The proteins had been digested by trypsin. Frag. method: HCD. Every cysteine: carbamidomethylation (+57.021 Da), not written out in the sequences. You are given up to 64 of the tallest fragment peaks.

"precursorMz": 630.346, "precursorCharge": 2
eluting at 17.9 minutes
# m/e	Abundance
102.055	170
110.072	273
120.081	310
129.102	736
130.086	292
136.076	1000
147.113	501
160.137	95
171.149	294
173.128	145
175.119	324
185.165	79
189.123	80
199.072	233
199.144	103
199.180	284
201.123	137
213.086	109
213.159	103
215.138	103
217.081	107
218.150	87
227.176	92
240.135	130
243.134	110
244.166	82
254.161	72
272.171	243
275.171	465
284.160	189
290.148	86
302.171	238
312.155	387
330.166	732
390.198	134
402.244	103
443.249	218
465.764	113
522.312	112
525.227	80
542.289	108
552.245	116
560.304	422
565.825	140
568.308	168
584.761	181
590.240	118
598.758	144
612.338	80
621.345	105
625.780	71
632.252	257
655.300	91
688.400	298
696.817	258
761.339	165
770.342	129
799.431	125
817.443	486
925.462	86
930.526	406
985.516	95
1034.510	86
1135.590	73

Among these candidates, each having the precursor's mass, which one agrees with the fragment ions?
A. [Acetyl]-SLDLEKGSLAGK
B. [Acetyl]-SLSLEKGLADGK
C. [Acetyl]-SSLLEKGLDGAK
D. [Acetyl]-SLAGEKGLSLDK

Select C ([Acetyl]-SSLLEKGLDGAK).

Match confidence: 99%
Peaks accounted for: 102.055 is a1 | 129.102 is y1-H2O | 130.086 is y1-NH3 | 147.113 is y1 | 199.072 is b2-H2O | 199.180 is int LL-CO | 201.123 is y2-NH3 | 215.138 is int LE-CO | 217.081 is b2 | 218.150 is y2 | 227.176 is int LL | 243.134 is int LE | 275.171 is y3 | 302.171 is a3 | 312.155 is b3-H2O | 330.166 is b3 | 390.198 is y4 | 443.249 is b4 | 465.764 is y9^2 | 522.312 is y10^2 | 542.289 is y6-H2O | 560.304 is y6 | 565.825 is y11^2 | 621.345 is precursor-H2O^2 | 688.400 is y7 | 799.431 is y8-H2O | 817.443 is y8 | 930.526 is y9 | 985.516 is b9